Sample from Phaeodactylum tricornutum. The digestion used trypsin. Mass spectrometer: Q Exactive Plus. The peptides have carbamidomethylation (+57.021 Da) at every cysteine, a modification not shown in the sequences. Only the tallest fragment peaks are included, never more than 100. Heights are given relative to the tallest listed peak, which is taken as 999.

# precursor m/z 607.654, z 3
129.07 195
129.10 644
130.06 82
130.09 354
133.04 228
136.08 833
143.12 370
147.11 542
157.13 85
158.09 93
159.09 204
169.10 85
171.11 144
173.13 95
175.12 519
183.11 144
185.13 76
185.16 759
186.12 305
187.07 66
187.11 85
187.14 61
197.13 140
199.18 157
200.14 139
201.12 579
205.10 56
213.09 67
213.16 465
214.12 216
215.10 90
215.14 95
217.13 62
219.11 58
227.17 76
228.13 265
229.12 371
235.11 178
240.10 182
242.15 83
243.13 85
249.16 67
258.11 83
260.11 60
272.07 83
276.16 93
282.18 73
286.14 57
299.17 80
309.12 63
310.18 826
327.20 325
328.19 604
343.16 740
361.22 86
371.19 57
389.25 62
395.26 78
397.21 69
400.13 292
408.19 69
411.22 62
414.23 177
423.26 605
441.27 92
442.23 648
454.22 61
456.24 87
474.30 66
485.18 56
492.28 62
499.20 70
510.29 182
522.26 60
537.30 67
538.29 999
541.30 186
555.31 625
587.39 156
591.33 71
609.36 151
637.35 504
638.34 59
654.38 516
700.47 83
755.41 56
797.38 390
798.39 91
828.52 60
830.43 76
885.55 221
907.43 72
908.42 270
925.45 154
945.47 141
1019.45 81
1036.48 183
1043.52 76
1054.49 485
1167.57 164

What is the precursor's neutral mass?
Subtract 1.00728 from the m/z and multiply the result by 3: 1819.940 Da.

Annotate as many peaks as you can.
129.10 -> y1-H2O | 130.09 -> y1-NH3 | 133.04 -> C(cam) immonium | 136.08 -> Y immonium | 147.11 -> y1 | 185.16 -> a2 | 186.12 -> internal NV-CO | 187.11 -> internal VD-CO | 200.14 -> internal LN-CO | 201.12 -> internal DL-CO | 213.16 -> b2 | 214.12 -> internal NV | 215.10 -> internal VD | 215.14 -> internal IE-CO | 228.13 -> internal LN | 229.12 -> internal DL | 240.10 -> internal EQ-H2O | 243.13 -> internal IE | 258.11 -> internal EQ | 260.11 -> internal CV | 310.18 -> y2 | 327.20 -> internal LNV | 328.19 -> b3 | 343.16 -> internal DLN | 371.19 -> internal IEQ | 423.26 -> y3 | 441.27 -> b4 | 442.23 -> internal VDLN | 456.24 -> internal NVIE | 537.30 -> b5-H2O | 538.29 -> y4 | 555.31 -> b5 | 637.35 -> y5 | 654.38 -> b6 | 797.38 -> y6 | 908.42 -> y7-NH3 | 925.45 -> y7 | 1036.48 -> y8-H2O | 1054.49 -> y8 | 1167.57 -> y9

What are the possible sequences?
LVDLNVIEQCVN(deam)LYK
Match probability: 99%

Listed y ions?
y1, y2, y3, y4, y5, y6, y7, y8 and y9.

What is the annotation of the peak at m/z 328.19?
The peak at m/z 328.19 is b3: the first 3 residues (LVD), charge 1+.